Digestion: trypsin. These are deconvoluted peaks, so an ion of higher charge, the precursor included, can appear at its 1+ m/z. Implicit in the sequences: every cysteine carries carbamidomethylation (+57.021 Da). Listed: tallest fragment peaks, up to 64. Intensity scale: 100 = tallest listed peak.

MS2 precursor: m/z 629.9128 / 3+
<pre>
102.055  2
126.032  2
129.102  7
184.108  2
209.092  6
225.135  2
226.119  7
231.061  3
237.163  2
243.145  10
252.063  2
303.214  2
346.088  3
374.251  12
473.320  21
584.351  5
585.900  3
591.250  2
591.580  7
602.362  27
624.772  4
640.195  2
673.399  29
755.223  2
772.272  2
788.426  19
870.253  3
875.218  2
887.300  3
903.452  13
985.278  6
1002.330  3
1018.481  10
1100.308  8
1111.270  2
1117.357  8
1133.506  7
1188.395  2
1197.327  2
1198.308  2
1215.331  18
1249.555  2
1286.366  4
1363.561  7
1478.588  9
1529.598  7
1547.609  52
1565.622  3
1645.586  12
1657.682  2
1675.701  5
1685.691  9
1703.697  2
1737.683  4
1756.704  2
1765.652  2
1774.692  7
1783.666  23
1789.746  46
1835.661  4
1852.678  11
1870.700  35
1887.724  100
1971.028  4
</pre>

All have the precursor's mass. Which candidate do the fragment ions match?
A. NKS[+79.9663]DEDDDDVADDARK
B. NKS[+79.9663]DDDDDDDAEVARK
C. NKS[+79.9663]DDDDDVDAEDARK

B fits best. b and y ions matched: 6 for A, 22 for B and 14 for C.

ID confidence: confident, 99%
Peak assignments: [(102.055, "E immonium"), (129.102, "y1-H2O"), (225.135, "b2-H2O"), (226.119, "b2-NH3"), (231.061, "int(DD)"), (237.163, "y4++"), (243.145, "b2"), (303.214, "y2"), (346.088, "int(DDD)"), (374.251, "y3"), (473.320, "y4"), (584.351, "y5-H2O"), (602.362, "y5"), (624.772, "y11++"), (640.195, "b5"), (673.399, "y6"), (755.223, "b6"), (772.272, "b7-H3PO4"), (788.426, "y7"), (870.253, "b7"), (887.300, "b8-H3PO4"), (903.452, "y8"), (985.278, "b8"), (1002.330, "b9-H3PO4"), (1018.481, "y9"), (1100.308, "b9"), (1117.357, "b10-H3PO4"), (1133.506, "y10"), (1188.395, "b11-H3PO4"), (1197.327, "b10-H2O"), (1198.308, "b10-NH3"), (1215.331, "b10"), (1286.366, "b11"), (1363.561, "y12"), (1478.588, "y13"), (1547.609, "y14-H3PO4"), (1645.586, "y14"), (1675.701, "y15-H3PO4"), (1887.724, "precursor")]